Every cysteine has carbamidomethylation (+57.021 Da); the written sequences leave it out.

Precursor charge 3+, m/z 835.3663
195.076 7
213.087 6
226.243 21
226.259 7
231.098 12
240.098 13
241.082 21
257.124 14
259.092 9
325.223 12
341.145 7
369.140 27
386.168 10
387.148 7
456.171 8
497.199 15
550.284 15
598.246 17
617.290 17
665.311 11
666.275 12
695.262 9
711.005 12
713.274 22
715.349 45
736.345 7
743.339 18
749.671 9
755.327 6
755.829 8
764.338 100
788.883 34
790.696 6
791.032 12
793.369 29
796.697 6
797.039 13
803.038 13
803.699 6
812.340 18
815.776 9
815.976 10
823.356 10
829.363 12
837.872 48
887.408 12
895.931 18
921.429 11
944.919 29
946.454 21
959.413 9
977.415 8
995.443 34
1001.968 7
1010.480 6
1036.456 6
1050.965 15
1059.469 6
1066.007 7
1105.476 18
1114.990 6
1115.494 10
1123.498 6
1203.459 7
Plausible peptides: {"EEQQTDVFPVKS(ph)DQGADSSTQK": "99%"}
Elemental formula: C100H159N28O45P | Calculated monoisotopic mass: 2503.0752 Da | Intensity explained: 80% | Cleavages seen: 15 of 21 | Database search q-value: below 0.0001 | Residues the ladder does not order: P9-V10, S18-K22
Ions assigned:
195.076 7 "n/a"
213.087 6 "n/a"
226.243 21 "n/a"
226.259 7 "n/a"
231.098 12 "a2"
240.098 13 "n/a"
241.082 21 "b2-H2O"
257.124 14 "int(QQ)"
259.092 9 "b2"
325.223 12 "int(PVK)"
341.145 7 "n/a"
369.140 27 "b3-H2O"
386.168 10 "int(EQQ)"
387.148 7 "b3"
456.171 8 "n/a"
497.199 15 "b4-H2O"
550.284 15 "y5"
598.246 17 "b5-H2O"
617.290 17 "y12-H3PO4^2"
665.311 11 "y6"
666.275 12 "y12^2"
695.262 9 "n/a"
711.005 12 "n/a"
713.274 22 "b6-H2O"
715.349 45 "y14-H3PO4^2"
736.345 7 "y7"
743.339 18 "b13-H3PO4^2"
749.671 9 "n/a"
755.327 6 "y14-H2O^2"
755.829 8 "y14-NH3^2"
764.338 100 "y14^2"
788.883 34 "y15-H3PO4^2"
790.696 6 "n/a"
791.032 12 "n/a"
793.369 29 "y8"
796.697 6 "n/a"
797.039 13 "n/a"
803.038 13 "n/a"
803.699 6 "n/a"
812.340 18 "b7-H2O"
815.776 9 "n/a"
815.976 10 "n/a"
823.356 10 "n/a"
829.363 12 "p-H2O^3"
837.872 48 "y15^2"
887.408 12 "y16^2"
895.931 18 "y17-H3PO4^2"
921.429 11 "y9"
944.919 29 "y17^2"
946.454 21 "y18-H3PO4^2"
959.413 9 "b8-H2O"
977.415 8 "b8"
995.443 34 "y18^2"
1001.968 7 "n/a"
1010.480 6 "y19-H3PO4^2"
1036.456 6 "y10"
1050.965 15 "y19-NH3^2"
1059.469 6 "y19^2"
1066.007 7 "n/a"
1105.476 18 "y11-H3PO4"
1114.990 6 "y20-NH3^2"
1115.494 10 "y20-NH3^2 13C"
1123.498 6 "y20^2"
1203.459 7 "y11"

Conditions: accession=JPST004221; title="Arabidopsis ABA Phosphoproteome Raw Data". Organism of origin: Arabidopsis thaliana. Sample conditions: strain: Col-0; genotype: wild type; material: root; treatment: abscisic acid (ABA); dose: 50 µM; time: 0 min; extract: phosphopeptide enrichment (HAMMOC). enzyme=trypsin. Spectra from Q Exactive, fragmentation method HCD.